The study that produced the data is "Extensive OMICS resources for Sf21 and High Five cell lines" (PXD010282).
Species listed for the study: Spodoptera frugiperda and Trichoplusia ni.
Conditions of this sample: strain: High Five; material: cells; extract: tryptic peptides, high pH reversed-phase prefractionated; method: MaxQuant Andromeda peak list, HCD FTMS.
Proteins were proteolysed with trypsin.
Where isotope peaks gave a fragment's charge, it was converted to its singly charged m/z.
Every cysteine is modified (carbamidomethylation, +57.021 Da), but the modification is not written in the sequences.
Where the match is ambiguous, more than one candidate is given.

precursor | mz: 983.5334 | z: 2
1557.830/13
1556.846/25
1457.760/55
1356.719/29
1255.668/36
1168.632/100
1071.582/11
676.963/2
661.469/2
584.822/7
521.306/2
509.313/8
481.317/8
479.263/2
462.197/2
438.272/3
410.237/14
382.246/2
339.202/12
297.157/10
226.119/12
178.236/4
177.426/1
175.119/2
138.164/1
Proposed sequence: APQIVTTSPPTAGVTGALER
Conf.: 90%
Modifications: none
Bonds covered: 8 of 19
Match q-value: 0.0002
Taxon: Trichoplusia ni
Order not shown by the fragments: A1-Q3, P10-E19
Marked peaks:
1557.830/13 unknown
1556.846/25 y(16)
1457.760/55 y(15)
1356.719/29 y(14)
1255.668/36 y(13)
1168.632/100 y(12)
1071.582/11 y(11)
676.963/2 unknown
661.469/2 unknown
584.822/7 y(12) 2+
521.306/2 unknown
509.313/8 b(5)
481.317/8 a(5)
479.263/2 y(10)-NH3 2+
462.197/2 unknown
438.272/3 int PQIV
410.237/14 b(4)
382.246/2 a(4)
339.202/12 int PQI
297.157/10 b(3)
226.119/12 int PQ
178.236/4 unknown
177.426/1 unknown
175.119/2 y(1)
138.164/1 unknown